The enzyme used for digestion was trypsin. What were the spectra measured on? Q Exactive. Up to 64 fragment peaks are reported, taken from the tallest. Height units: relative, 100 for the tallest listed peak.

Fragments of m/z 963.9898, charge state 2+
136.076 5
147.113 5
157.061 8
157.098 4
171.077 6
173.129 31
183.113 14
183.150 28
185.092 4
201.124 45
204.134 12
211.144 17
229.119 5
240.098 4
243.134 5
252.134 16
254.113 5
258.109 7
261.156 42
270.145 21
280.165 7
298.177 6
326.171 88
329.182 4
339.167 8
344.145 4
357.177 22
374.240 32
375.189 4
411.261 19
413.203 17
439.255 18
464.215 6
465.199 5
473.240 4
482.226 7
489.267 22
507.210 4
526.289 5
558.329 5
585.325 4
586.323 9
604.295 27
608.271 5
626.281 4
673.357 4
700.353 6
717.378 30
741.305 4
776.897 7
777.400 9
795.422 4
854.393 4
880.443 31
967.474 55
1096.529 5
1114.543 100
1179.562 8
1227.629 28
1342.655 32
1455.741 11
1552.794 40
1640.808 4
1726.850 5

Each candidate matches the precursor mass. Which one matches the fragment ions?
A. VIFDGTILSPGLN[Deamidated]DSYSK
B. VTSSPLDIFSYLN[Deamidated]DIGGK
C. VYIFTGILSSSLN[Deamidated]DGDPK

Final answer: B, VTSSPLDIFSYLN[Deamidated]DIGGK.

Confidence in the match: 99%
Fragment annotation: 136.08 imm Y; 147.11 y1; 157.10 SP-CO internal; 173.13 a2; 183.11 b2-H2O; 183.15 PL-CO internal; 185.09 SP internal; 201.12 b2; 204.13 y2; 211.14 PL internal; 229.12 LD internal; 261.16 y3; 270.15 b3-H2O; 280.17 SPL-H2O internal; 298.18 SPL internal; 326.17 PLD internal; 344.15 LN[Deamidated]D internal; 357.18 b4-H2O; 374.24 y4; 375.19 b4; 413.20 SPLD internal; 439.26 PLDI internal; 489.27 y5; 507.21 YLN[Deamidated]D internal; 585.33 b6; 586.32 PLDIF internal; 604.30 y6; 673.36 PLDIFS internal; 700.35 b7; 717.38 y7; 776.90 y14++; 777.40 y14++ 13C; 795.42 b8-H2O; 880.44 y8; 967.47 y9; 1096.53 y10-H2O; 1114.54 y10; 1227.63 y11; 1342.66 y12; 1455.74 y13; 1552.79 y14; 1726.85 y16